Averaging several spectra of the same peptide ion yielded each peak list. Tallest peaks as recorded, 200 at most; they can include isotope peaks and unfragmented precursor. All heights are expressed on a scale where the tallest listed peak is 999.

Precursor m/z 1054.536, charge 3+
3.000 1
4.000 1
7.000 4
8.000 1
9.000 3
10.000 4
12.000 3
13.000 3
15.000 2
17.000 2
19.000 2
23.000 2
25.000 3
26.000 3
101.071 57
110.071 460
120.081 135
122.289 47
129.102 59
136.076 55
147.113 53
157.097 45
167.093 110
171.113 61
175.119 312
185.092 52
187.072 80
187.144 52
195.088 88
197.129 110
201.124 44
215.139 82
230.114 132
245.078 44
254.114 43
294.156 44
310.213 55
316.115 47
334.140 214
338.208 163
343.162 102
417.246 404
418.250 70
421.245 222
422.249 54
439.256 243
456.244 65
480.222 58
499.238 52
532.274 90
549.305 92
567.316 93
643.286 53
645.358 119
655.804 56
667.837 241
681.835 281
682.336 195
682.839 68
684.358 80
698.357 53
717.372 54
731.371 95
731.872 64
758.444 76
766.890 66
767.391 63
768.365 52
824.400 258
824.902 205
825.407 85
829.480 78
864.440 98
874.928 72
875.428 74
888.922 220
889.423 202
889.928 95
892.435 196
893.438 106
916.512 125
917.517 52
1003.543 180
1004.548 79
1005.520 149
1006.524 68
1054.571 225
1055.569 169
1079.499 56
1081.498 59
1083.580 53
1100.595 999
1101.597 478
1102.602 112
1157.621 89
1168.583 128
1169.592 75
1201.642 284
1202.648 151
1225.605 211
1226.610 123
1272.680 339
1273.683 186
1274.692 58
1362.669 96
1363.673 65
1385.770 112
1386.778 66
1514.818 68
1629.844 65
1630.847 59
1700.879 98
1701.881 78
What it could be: {"E(-18.01)LLTQMGHLYGHVADELATPSSAILDIER": 0.99}
Modifications: cyclisation to pyroglutamate on E1
Molecular formula: C139H221N37O45S
Matched intensity: 84%
Source protein: Aspartate-semialdehyde dehydrogenase (asd, P0A9Q9)
Location: 174-202
Order taken from the database: E1-L3, G7-H8, I27-E28
Peak identities: [(101.071, "immonium Q"), (110.071, "immonium H"), (136.076, "immonium Y"), (157.097, "internal PS-28"), (167.093, "internal GH-28"), (171.113, "internal VA"), (175.119, "y1"), (185.092, "internal PS"), (187.072, "internal AD"), (187.144, "internal LT-28"), (195.088, "internal GH"), (197.129, "a2"), (215.139, "internal LT"), (230.114, "internal TQ"), (245.078, "internal DE"), (294.156, "internal GHV"), (310.213, "a3"), (316.115, "internal ADE"), (338.208, "b3"), (343.162, "internal PSSA"), (417.246, "y3"), (418.250, "y3 M+1"), (421.245, "b4-18"), (422.249, "b4-18 M+1"), (439.256, "b4"), (456.244, "internal PSSAI"), (532.274, "y4"), (549.305, "b5-18"), (567.316, "b5"), (645.358, "y5"), (681.835, "b12^2+"), (682.336, "b12^2+ M+1"), (682.839, "b12^2+ M+2"), (698.357, "b6"), (731.371, "b13^2+"), (731.872, "b13^2+ M+1"), (758.444, "y6"), (766.890, "b14^2+"), (767.391, "b14^2+ M+1"), (824.400, "b15^2+"), (824.902, "b15^2+ M+1"), (825.407, "b15^2+ M+2"), (829.480, "y7"), (864.440, "a8"), (888.922, "b16^2+"), (889.423, "b16^2+ M+1"), (889.928, "b16^2+ M+2"), (892.435, "b8"), (893.438, "b8 M+1"), (916.512, "y8"), (917.517, "y8 M+1"), (1003.543, "y9"), (1004.548, "y9 M+1"), (1005.520, "b9"), (1006.524, "b9 M+1"), (1083.580, "y10-17"), (1100.595, "y10"), (1101.597, "y10 M+1"), (1102.602, "y10 M+2"), (1168.583, "b10"), (1169.592, "b10 M+1"), (1201.642, "y11"), (1202.648, "y11 M+1"), (1225.605, "b11"), (1226.610, "b11 M+1"), (1272.680, "y12"), (1273.683, "y12 M+1"), (1274.692, "y12 M+2"), (1362.669, "b12"), (1363.673, "b12 M+1"), (1385.770, "y13"), (1386.778, "y13 M+1"), (1514.818, "y14"), (1629.844, "y15"), (1630.847, "y15 M+1"), (1700.879, "y16"), (1701.881, "y16 M+1")]

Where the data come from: The sample derives from Escherichia coli. Fragmentation mode: HCD.